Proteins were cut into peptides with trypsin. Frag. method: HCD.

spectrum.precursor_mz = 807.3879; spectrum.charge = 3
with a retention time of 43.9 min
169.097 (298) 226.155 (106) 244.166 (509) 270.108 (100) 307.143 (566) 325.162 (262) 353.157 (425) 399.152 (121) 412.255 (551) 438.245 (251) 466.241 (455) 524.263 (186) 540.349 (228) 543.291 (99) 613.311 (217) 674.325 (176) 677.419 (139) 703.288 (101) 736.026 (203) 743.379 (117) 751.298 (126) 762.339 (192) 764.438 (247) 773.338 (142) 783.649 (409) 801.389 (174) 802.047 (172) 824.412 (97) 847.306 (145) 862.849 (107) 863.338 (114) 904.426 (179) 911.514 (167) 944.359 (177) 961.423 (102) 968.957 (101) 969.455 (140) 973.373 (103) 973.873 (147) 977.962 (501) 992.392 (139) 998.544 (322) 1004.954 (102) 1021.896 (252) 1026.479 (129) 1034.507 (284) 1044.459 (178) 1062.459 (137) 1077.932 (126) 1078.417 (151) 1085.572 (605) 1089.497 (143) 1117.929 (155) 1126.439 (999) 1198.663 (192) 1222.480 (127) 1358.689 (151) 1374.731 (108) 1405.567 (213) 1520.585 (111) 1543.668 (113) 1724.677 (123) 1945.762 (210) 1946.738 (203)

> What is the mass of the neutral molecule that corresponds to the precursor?
Take the m/z, subtract 1.00728, multiply what remains by 3, and you get 2419.142 Da.

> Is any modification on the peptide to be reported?
Yes, it is modified: carbamidomethylation on C7 and carbamidomethylation on C11.

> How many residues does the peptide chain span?
A total of 22 residues.

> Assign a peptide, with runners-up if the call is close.
GSAHLFC(cam)STTC(cam)LSSFSHKPAPK
P(correct): 99%

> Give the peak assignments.
| m/z | ion |
|---|---|
| 1085.572 | y10 |
| 412.255 | y4 |
| 244.166 | y2 |
| 977.962 | y17^2 |
| 466.241 | b5 |
| 353.157 | b4 |
| 998.544 | y9 |
| 169.097 | internal PA |
| 1034.507 | y18^2 |
| 325.162 | a4 |
| 438.245 | a5 |
| 764.438 | y7 |
| 540.349 | y5 |
| 613.311 | b6 |
| 1198.663 | y11 |
| 904.426 | y16^2 |
| 1044.459 | b10-18 |
| 801.389 | p-18^3 |
| 911.514 | y8 |
| 1358.689 | y12 |
| 773.338 | b7 |
| 969.455 | y17-17^2 |
| 677.419 | y6 |
| 1062.459 | b10 |
| 226.155 | y2-18 |
| 1004.954 | b18^2 |
| 961.423 | b9 |
| 968.957 | y17-18^2 |
| 543.291 | y10^2 |
| 824.412 | y15^2 |

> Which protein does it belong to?
Zinc finger MYM-type protein 2 (ZMYM2, Q9UBW7), residues 349 to 370.